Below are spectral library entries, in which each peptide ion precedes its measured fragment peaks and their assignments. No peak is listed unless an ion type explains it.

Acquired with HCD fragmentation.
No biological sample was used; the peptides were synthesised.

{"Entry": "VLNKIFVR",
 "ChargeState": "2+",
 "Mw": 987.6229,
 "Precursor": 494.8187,
 "ions": [[175.119,20,"y1"],[185.165,79,"a2"],[213.160,32,"b2"],[228.135,7,"LN internal"],[243.146,18,"NK internal"],[274.188,5,"y2"],[327.203,7,"b3"],[331.721,9,"y5²⁺"],[356.229,9,"LNK internal"],[380.232,12,"y6-NH3²⁺"],[388.743,41,"y6²⁺"],[421.256,47,"y3"],[436.772,11,"y7-NH3²⁺"],[445.285,40,"y7²⁺"],[534.341,76,"y4"],[568.383,4,"b5"],[662.436,40,"y5"],[759.453,11,"y6-NH3"],[776.479,100,"y6"],[872.537,4,"y7-NH3"],[889.564,12,"y7"]]}
Chance of being right: 99%

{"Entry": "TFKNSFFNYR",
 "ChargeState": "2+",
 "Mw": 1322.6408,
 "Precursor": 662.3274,
 "ions": [[120.080,7,"imm. F"],[129.113,4,"imm. R"],[175.117,10,"y1"],[221.129,39,"a2"],[249.121,13,"b2"],[338.178,5,"y2"],[377.216,5,"b3"],[452.217,5,"y3"],[491.257,12,"b4"],[529.754,14,"y8-NH3²⁺"],[538.270,89,"y8²⁺"],[578.291,6,"b5"],[599.304,26,"y4"],[611.804,17,"y9²⁺"],[653.323,44,"p-H2O²⁺"],[653.818,59,"p-NH3²⁺"],[746.365,21,"y5"],[833.395,34,"y6"],[947.437,100,"y7"],[1075.531,33,"y8"]]}
Chance of being right: 99%